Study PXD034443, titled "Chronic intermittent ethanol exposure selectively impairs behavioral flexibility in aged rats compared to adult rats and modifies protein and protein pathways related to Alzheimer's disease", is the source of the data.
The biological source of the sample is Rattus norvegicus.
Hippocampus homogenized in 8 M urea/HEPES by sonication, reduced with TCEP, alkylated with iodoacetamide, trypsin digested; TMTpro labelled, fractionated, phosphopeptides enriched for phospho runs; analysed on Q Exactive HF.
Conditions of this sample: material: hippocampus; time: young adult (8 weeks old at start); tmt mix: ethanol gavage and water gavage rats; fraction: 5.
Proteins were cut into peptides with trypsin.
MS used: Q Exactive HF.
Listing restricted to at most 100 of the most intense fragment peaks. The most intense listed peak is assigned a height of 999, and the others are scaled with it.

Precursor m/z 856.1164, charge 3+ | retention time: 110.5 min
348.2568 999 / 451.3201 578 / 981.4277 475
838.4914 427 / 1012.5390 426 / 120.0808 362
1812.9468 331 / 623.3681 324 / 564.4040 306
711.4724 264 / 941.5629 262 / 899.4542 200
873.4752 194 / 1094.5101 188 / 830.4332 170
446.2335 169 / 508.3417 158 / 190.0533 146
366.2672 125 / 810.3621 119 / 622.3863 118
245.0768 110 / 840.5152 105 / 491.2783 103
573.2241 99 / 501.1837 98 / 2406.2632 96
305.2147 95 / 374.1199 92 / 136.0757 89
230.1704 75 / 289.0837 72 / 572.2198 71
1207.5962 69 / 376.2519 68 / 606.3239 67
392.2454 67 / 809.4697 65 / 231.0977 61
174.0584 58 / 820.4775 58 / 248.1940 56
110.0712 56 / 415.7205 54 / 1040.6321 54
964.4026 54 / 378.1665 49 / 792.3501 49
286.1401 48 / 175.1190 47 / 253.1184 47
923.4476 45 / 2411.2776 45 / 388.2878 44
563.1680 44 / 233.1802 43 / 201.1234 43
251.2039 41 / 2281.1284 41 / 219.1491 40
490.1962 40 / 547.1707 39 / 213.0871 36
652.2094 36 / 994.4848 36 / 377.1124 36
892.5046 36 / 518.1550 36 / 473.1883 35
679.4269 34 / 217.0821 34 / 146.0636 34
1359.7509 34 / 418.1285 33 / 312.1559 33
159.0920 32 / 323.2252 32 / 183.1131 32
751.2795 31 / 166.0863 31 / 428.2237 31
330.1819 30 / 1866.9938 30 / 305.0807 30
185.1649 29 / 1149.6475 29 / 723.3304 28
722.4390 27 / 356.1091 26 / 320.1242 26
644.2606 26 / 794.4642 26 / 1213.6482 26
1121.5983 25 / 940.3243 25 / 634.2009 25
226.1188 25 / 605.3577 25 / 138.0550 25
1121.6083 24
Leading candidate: [+304.2071]-ADNPQC[+47.9847]LLGDFVTEFLK[+304.2071]
How sure: very likely, 90%
Modified residues: a TMTpro tag on the N-terminus, trioxidation on C6 and a TMTpro tag on K17
Formula: C102[13C]14H182N22[15N]4O36S
Monoisotopic mass: 2565.3282 Da
Precursor mass error: -0.3 ppm
Observed mass: 2565.327 Da
Marked peaks:
ion	m/z
F immonium	120.0808
internal VT-H2O	183.1131
internal VT	201.1234
internal TE-H2O	213.0871
internal PQ	226.1188
internal TE	231.0977
internal LGD	286.1401
tag ion	305.2147
internal GDF	320.1242
a1+	348.2568
b1+	376.2519
internal PQC[+47.9847]	377.1124
internal C[+47.9847]LL	378.1665
y1+	451.3201
internal PQC[+47.9847]L	490.1962
b2+	491.2783
y2+	564.4040
y3+	711.4724
b5+	830.4332
y4+	840.5152
y5+	941.5629
b6-NH3+	964.4026
b6+	981.4277
y6+	1040.6321
b7+	1094.5101
b8+	1207.5962
y9+	1359.7509